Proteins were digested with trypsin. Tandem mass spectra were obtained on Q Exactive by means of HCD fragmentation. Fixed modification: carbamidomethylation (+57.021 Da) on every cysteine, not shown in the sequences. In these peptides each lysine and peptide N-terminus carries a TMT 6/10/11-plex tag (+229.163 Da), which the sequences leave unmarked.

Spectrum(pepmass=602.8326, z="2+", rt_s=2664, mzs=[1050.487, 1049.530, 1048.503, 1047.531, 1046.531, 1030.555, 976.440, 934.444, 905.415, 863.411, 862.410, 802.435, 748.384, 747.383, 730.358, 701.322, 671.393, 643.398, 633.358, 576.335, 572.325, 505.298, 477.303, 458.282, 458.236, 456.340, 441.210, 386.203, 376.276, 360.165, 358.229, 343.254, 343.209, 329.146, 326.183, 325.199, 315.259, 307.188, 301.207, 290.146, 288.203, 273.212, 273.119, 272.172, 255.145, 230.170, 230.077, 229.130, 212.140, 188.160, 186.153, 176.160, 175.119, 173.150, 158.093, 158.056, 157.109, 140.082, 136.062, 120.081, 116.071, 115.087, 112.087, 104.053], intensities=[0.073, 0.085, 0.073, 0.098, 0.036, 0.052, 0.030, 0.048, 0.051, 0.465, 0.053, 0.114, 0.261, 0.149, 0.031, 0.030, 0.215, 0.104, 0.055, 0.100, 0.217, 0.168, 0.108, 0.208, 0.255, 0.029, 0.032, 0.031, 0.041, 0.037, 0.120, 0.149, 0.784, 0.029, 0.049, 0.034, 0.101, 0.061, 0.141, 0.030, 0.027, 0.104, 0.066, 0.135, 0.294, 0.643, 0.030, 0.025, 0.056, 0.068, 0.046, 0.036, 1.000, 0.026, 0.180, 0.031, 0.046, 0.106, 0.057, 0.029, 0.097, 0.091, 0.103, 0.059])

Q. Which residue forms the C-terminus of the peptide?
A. R (arginine).

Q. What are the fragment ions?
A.
| m/z | ion |
|---|---|
| 104.05 | imm. M |
| 112.09 | imm. R-17 |
| 157.11 | y1-18 |
| 158.09 | y1-17 |
| 175.12 | y1 |
| 230.17 | intact tag |
| 273.12 | y2-17 |
| 290.15 | y2 |
| 315.26 | a1 |
| 329.15 | DNV internal |
| 343.25 | b1 |
| 386.20 | y3-17 |
| 458.28 | b2 |
| 572.33 | b3 |
| 643.40 | a4 |
| 671.39 | b4 |
| 730.36 | y6-17 |
| 747.38 | y6 |
| 802.44 | b5 |
| 862.41 | y7 |

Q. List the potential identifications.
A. LDNVMLDR
ID confidence: 99%

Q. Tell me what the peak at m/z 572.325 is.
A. m/z 572.325, ion b3, the first 3 residues (LDN), charge 1+.

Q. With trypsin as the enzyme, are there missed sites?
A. No, none.

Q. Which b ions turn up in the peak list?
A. b1, b2, b3, b4 and b5.